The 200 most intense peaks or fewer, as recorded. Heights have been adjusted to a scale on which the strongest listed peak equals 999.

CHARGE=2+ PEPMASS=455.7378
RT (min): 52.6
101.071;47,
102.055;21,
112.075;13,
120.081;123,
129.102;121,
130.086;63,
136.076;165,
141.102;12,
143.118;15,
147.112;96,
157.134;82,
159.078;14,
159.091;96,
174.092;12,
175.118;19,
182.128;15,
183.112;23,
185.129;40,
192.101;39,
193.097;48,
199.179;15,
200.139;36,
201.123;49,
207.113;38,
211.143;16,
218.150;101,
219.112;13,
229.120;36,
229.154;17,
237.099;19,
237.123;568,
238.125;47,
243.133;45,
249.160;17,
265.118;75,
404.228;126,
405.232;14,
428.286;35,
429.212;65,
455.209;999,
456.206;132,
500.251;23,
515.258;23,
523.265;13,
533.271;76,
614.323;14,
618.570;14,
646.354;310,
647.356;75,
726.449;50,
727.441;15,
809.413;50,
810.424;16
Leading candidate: TYLEWAK
Confidence: 99%
PTMs: none | Molecular formula: C44H63N9O12 | Calculated monoisotopic mass: 909.4596 Da | Precursor mass error: +1.6 ppm | Share of listed intensity explained: 53% | From protein: Ribosomal RNA large subunit methyltransferase K/L (rlmL, Q9KRZ5) | Observed mass: 909.461 Da | Residues the ladder does not order: none
Fragment assignments: 102.055 -> immonium E, 129.102 -> y1-H2O, 130.086 -> y1-NH3, 136.076 -> immonium Y, 147.112 -> y1, 159.091 -> immonium W, 200.139 -> y2-H2O, 201.123 -> y2-NH3, 218.150 -> y2, 237.123 -> a2, 238.125 -> a2 iso1, 243.133 -> internal LE, 265.118 -> b2, 404.228 -> y3, 405.232 -> y3 iso1, 429.212 -> internal LEW, 500.251 -> internal LEWA, 515.258 -> y4-H2O, 533.271 -> y4, 646.354 -> y5, 647.356 -> y5 iso1, 809.413 -> y6

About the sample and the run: Sample organism: Vibrio cholerae O1 biovar El Tor str. N16961. Experimental condition: material: cell lysate immunoprecipitate; genotype: wild type with SPA-tagged vcdP over-expression plasmid; treatment: anti-FLAG pull-down; medium: LB; time: mid-log phase. Digestion protease: trypsin. The instrument was Q Exactive Plus, and the fragmentation method was HCD.